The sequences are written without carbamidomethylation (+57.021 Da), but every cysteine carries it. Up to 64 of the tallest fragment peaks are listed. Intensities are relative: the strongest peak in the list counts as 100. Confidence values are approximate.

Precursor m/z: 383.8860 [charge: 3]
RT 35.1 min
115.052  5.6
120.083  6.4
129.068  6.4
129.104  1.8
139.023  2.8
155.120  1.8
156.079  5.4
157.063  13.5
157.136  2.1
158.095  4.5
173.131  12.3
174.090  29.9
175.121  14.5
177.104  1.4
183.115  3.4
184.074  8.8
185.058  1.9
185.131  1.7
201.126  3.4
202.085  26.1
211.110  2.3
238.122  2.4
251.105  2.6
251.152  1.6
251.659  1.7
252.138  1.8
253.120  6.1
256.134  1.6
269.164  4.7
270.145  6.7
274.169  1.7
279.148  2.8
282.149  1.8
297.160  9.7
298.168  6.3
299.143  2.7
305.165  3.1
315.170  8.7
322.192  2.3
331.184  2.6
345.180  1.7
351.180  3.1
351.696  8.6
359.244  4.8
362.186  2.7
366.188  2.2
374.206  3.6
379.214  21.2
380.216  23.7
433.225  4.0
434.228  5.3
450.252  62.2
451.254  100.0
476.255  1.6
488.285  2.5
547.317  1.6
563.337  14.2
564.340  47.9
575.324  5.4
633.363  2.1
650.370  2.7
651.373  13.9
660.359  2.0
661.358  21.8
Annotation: 175.121 = y1 +R | 359.244 = y3 +AI | 488.285 = y4 +E | 476.255 = b4 | 575.324 = b5 +V | 158.095 = y1-NH3 | 183.115 = b2-NH3 | 120.083 = imm. F
Candidate: AKEFVSEAIR, fairly high, 90%
Formula: C51H84N14O16; Monoisotopic mass: 1148.6190 Da; Share of listed intensity explained: 7%; Bond coverage: 5 of 9; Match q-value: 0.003; Organism: Carnobacterium maltaromaticum; Measured neutral mass: 1148.636 Da; Order taken from the database: A1-F4, A8-I9

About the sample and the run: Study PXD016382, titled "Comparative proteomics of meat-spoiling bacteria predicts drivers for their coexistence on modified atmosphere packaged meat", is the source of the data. Sample details: material: bacterial cells; medium: meat simulation medium; time: exponential growth phase. The peptides result from digestion with trypsin. Mass spectrometer Q Exactive HF-X, fragmentation HCD.